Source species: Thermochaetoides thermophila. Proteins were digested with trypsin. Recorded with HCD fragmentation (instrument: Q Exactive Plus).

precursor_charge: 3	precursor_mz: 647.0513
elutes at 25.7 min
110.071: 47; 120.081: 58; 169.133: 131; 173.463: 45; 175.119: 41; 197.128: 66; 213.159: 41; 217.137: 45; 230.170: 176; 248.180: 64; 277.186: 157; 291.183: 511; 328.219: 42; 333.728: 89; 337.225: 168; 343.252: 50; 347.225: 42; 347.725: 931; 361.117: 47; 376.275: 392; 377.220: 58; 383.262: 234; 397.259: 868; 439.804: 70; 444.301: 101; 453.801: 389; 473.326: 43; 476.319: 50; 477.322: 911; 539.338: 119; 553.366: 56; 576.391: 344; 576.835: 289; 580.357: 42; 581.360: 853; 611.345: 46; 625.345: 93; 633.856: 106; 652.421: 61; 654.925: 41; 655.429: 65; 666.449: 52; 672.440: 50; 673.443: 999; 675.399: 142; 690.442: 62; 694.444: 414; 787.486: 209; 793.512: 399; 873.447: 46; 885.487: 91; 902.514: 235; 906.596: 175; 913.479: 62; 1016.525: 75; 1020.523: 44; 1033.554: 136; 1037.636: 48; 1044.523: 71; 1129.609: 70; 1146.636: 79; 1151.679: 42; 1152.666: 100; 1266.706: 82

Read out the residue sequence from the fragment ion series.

Neutral mass 1938.132 Da (precursor m/z 647.0513, 3+).

Series: y; read from: C-terminus; start: water plus a proton (19.018):
y1 376.275: +357.257 = K(+229.16)
y2 477.322: +101.047 = T
y3 576.391: +99.069 = V
y4 673.443: +97.052 = P
y5 787.486: +114.043 = N
y6 902.514: +115.028 = D
y7 1033.554: +131.040 = M
y8 1146.636: +113.082 = L/I
MH+ - last y ion: 792.50 = a gap, left open

For the b series, read from the N-terminus and start from a proton (1.007):
b1 343.252: +342.245 = L/I with the terminal +229.16
b2 444.301: +101.049 = T
b3 581.360: +137.059 = H
b4 694.444: +113.084 = L/I
b5 793.512: +99.068 = V
b6 906.596: +113.084 = L/I
b7 1037.636: +131.040 = M
b8 1152.666: +115.030 = D
b9 1266.706: +114.040 = N

matched_peptide = [TMT6plex]-LTHLVLMDNPVTK[TMT6plex]; calculated_mass = 1938.138 Da. The mass differences alone cannot distinguish L from I.

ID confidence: almost certain
Fragment annotation:
- 376.275: y1
- 477.322: y2
- 576.391: y3
- 673.443: y4
- 337.225: y4++
- 787.486: y5
- 902.514: y6
- 1033.554: y7
- 1146.636: y8
- 343.252: b1
- 444.301: b2
- 581.360: b3
- 291.183: b3++
- 694.444: b4
- 347.725: b4++
- 793.512: b5
- 397.259: b5++
- 906.596: b6
- 453.801: b6++
- 1037.636: b7
- 1152.666: b8
- 576.835: b8++
- 1266.706: b9
- 633.856: b9++
- 655.429: y4-H2O
- 328.219: y4-H2O++
- 885.487: y6-NH3
- 1016.525: y7-NH3
- 1129.609: y8-NH3
- 625.345: b9-NH3++
- 553.366: a3
- 666.449: a4
- 169.133: internal-PV-CO
- 197.128: internal-PV
- 213.159: internal-LV
- 361.117: internal-MDN
- 110.071: imm H
- 230.170: whole tag